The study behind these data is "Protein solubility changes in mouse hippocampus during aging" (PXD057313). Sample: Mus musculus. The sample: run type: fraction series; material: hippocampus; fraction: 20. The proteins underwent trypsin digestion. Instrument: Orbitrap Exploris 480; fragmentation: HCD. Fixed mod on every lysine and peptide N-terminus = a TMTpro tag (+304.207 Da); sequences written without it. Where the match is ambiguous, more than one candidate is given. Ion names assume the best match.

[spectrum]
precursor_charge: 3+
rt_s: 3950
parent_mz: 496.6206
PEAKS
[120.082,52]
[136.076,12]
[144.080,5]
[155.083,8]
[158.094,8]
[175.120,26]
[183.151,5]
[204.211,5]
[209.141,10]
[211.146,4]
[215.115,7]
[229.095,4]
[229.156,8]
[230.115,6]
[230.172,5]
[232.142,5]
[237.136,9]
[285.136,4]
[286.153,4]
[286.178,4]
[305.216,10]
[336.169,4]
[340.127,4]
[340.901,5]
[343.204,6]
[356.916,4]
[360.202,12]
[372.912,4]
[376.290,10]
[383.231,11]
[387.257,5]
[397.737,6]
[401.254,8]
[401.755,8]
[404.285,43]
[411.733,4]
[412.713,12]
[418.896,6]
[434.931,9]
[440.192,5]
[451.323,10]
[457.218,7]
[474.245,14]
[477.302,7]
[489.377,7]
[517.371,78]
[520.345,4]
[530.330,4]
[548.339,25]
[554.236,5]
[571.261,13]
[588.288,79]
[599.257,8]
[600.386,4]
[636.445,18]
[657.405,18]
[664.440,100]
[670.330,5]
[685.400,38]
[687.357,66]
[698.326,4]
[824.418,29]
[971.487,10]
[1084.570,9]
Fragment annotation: [(175.120, "y1"), (232.142, "y2"), (360.202, "y4"), (474.245, "y5"), (588.288, "y6"), (687.357, "y7"), (824.418, "y8"), (412.713, "y8++"), (971.487, "y9"), (1084.570, "y10"), (404.285, "b1"), (517.371, "b2"), (664.440, "b3"), (401.254, "b4++"), (158.094, "y1-NH3"), (215.115, "y2-NH3"), (286.153, "y3-NH3"), (457.218, "y5-NH3"), (571.261, "y6-NH3"), (670.330, "y7-NH3"), (376.290, "a1"), (489.377, "a2"), (636.445, "a3"), (209.141, "internal-HV-CO"), (229.095, "internal-NN"), (237.136, "internal-HV"), (285.136, "internal-FH"), (120.082, "immonium F"), (305.216, "cleaved tag"), (401.755, "b4++ isotope")]
Top candidate: VLFHVNNGAGR - 0.99
PTMs: only the fixed ones; Mass error: +4.7 ppm; Share of listed intensity explained: 72%; Bonds covered: 9 of 10; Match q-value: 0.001; Source protein: Laminin subunit alpha-1 (Lama1, P19137); Protein's organism: Mus musculus